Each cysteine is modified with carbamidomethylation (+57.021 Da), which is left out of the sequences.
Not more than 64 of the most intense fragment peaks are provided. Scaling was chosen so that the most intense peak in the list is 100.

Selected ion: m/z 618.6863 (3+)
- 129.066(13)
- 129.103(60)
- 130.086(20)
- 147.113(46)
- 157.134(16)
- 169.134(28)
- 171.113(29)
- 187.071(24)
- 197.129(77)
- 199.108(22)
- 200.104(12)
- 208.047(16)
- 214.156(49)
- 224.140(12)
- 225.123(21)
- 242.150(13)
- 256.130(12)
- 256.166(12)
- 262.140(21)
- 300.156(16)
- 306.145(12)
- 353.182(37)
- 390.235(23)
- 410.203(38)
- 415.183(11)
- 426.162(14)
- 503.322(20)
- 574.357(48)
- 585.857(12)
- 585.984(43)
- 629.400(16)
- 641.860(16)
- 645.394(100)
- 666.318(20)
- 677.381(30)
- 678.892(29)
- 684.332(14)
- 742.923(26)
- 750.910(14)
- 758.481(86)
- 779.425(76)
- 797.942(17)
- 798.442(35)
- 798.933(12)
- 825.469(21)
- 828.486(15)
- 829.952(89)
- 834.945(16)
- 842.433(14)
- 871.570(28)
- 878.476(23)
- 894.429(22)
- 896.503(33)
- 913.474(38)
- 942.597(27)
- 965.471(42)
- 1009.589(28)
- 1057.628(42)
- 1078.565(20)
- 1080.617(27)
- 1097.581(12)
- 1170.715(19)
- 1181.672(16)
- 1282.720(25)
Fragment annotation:
* 129.07 = int. GA
* 129.10 = y1-H2O
* 130.09 = y1-NH3
* 147.11 = y1
* 187.07 = int. GE
* 214.16 = a2
* 224.14 = b2-H2O
* 225.12 = b2-NH3
* 242.15 = b2
* 256.17 = int. LAA
* 262.14 = y2
* 300.16 = int. GEL
* 353.18 = b3-NH3
* 390.24 = y3
* 410.20 = b4-NH3
* 415.18 = int. GELD
* 503.32 = y4
* 574.36 = y5
* 585.86 = y11²⁺
* 641.86 = y12-NH3²⁺
* 645.39 = y6
* 666.32 = b7-H2O
* 678.89 = y13²⁺
* 684.33 = b7
* 742.92 = y15²⁺
* 758.48 = y7
* 797.94 = y16-H2O²⁺
* 798.44 = y16-NH3²⁺
* 871.57 = y8
* 894.43 = b9-H2O
* 942.60 = y9
* 965.47 = b10-H2O
* 1057.63 = y10
* 1078.57 = b11-H2O
* 1170.72 = y11
* 1282.72 = y12-NH3
Putative peptide: QLQGAGELDALLAALKDK, 0.99
Molecular formula: C81H140N22O27
Monoisotopic mass: 1853.0258 Da
Intensity explained: 58%
Bonds covered: 14 of 17
Order taken from the database: Q1-L2, G4-A5, G6-E7

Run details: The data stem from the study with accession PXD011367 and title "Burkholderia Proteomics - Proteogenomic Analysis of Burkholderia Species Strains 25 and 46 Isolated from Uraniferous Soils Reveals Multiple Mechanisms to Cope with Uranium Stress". Sample origin: Burkholderia sp. H5.7(2011). Recorded for this sample: strain: SRS-46; genome: SAMN08567954; material: cells; treatment: untreated (no uranium); dose: 0 µM uranium; time: 1 day; medium: 4 M medium with 0.04% yeast extract. Proteins were subjected to digestion with trypsin. These spectra were measured on Q Exactive.